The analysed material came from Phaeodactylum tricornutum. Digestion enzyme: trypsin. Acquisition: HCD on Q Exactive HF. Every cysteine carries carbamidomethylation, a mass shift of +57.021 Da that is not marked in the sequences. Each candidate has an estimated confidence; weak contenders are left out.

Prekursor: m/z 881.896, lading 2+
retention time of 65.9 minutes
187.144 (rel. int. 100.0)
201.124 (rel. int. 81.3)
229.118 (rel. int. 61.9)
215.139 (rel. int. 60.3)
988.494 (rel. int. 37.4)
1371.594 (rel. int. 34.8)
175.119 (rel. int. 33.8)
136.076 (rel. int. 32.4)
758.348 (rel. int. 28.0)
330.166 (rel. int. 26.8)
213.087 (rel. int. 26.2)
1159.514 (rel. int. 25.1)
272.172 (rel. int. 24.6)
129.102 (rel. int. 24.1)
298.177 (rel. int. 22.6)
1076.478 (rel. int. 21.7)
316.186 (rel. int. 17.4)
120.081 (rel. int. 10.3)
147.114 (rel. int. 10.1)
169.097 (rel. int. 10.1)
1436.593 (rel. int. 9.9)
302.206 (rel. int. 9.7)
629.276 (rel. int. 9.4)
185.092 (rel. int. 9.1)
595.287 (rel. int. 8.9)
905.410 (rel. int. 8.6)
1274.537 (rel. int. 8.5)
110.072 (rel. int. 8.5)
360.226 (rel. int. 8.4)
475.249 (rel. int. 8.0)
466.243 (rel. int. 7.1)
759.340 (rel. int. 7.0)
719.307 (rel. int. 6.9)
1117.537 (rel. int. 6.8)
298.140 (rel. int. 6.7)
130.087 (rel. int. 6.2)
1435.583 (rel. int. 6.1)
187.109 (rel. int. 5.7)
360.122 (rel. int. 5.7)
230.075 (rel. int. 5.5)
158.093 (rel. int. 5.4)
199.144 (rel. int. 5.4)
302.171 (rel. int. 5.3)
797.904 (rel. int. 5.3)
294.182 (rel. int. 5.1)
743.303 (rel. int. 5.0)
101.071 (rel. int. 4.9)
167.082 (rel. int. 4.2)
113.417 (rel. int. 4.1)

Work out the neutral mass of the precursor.
With 1.00728 as the proton mass, (m/z − 1.00728) × 2 = 1761.777 Da.

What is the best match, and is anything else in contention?
DLVPDM[Oxidation]GNFYEQYR - 0.90

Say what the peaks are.
101.071: imm(Q), 120.081: imm(F), 136.076: imm(Y), 158.093: y1-NH3, 175.119: y1, 201.124: a2, 229.118: b2, 360.122: int PDM[Oxidation], 466.243: y3, 595.287: y4, 758.348: y5, 905.410: y6, 1076.478: y8, 1159.514: y9-CH4SO, 1274.537: y10-CH4SO, 1371.594: y11-CH4SO, 1435.583: y11, 1436.593: y11 iso1
Looks chimeric with: TITLDVEPSDTIDNVK, 2+, precursor 880.45. Ions: 147.114: y1, 215.139: b2, 316.186: b3, 360.226: y3, 475.249: y4, 988.494: y9, 1117.537: y10